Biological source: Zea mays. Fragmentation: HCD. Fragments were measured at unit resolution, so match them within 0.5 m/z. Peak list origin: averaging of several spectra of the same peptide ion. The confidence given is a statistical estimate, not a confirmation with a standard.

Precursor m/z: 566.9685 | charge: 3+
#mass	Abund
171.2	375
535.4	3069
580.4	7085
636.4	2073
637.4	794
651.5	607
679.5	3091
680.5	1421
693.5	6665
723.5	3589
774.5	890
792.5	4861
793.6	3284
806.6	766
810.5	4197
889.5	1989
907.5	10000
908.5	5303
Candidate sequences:
1) LLDTHLVPSSTATESK: 0.99
Mods: none
Calculated monoisotopic mass: 1697.8836 Da
Matched intensity: 89%
Marked peaks:
mz,ion
535.4,y5
636.4,y6
723.5,y7
810.5,y8
907.5,y9
679.5,y13++
580.4,b5
693.5,b6
792.5,b7
774.5,b7-H2O
889.5,b8 or y9-H2O
637.4,y6 isotope
908.5,y9 isotope